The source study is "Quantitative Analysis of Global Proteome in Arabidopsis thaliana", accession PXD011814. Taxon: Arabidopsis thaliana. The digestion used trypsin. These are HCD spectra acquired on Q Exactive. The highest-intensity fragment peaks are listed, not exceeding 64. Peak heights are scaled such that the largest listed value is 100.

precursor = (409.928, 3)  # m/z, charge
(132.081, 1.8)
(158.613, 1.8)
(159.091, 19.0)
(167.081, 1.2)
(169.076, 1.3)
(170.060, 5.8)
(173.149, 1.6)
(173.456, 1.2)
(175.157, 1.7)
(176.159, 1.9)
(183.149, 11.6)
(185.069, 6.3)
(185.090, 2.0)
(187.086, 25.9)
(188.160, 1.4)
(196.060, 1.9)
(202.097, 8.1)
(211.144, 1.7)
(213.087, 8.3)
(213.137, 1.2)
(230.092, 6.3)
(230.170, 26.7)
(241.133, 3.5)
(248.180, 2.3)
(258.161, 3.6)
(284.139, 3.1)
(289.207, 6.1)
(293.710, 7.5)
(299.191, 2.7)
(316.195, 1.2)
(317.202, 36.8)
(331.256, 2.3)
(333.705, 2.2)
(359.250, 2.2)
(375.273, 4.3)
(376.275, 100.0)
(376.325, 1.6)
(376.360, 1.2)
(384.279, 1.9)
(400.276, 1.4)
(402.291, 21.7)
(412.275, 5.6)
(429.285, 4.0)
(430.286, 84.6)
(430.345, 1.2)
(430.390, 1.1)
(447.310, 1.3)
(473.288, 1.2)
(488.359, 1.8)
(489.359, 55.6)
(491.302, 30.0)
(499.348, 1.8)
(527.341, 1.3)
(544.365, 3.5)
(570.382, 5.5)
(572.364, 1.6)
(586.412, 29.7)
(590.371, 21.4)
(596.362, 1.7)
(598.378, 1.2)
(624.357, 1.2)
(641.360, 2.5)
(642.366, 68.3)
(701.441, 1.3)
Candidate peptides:
1) [+229.1629]-SLPDPLK[+229.1629] 0.99
PTMs: a TMT 6/10/11-plex tag on the N-terminus and a TMT 6/10/11-plex tag on K7
Peak annotations:
(132.081, 1.8) [none]
(158.613, 1.8) [none]
(159.091, 19.0) [none]
(167.081, 1.2) [none]
(169.076, 1.3) [none]
(170.060, 5.8) [none]
(173.149, 1.6) [none]
(173.456, 1.2) [none]
(175.157, 1.7) [none]
(176.159, 1.9) [none]
(183.149, 11.6) [int LP-28]
(185.069, 6.3) [none]
(185.090, 2.0) [int PD-28]
(187.086, 25.9) [none]
(188.160, 1.4) [none]
(196.060, 1.9) [none]
(202.097, 8.1) [none]
(211.144, 1.7) [int LP]
(213.087, 8.3) [int PD]
(213.137, 1.2) [none]
(230.092, 6.3) [none]
(230.170, 26.7) [tag ion]
(241.133, 3.5) [none]
(248.180, 2.3) [none]
(258.161, 3.6) [none]
(284.139, 3.1) [none]
(289.207, 6.1) [a(1)]
(293.710, 7.5) [y(3)^2]
(299.191, 2.7) [none]
(316.195, 1.2) [none]
(317.202, 36.8) [b(1)]
(331.256, 2.3) [none]
(333.705, 2.2) [none]
(359.250, 2.2) [y(1)-17]
(375.273, 4.3) [none]
(376.275, 100.0) [y(1)]
(376.325, 1.6) [none]
(376.360, 1.2) [none]
(384.279, 1.9) [none]
(400.276, 1.4) [none]
(402.291, 21.7) [a(2)]
(412.275, 5.6) [b(2)-18]
(429.285, 4.0) [none]
(430.286, 84.6) [b(2)]
(430.345, 1.2) [none]
(430.390, 1.1) [none]
(447.310, 1.3) [none]
(473.288, 1.2) [none]
(488.359, 1.8) [none]
(489.359, 55.6) [y(2)]
(491.302, 30.0) [none]
(499.348, 1.8) [a(3)]
(527.341, 1.3) [b(3)]
(544.365, 3.5) [none]
(570.382, 5.5) [none]
(572.364, 1.6) [none]
(586.412, 29.7) [y(3)]
(590.371, 21.4) [none]
(596.362, 1.7) [none]
(598.378, 1.2) [none]
(624.357, 1.2) [b(4)-18]
(641.360, 2.5) [none]
(642.366, 68.3) [b(4)]
(701.441, 1.3) [y(4)]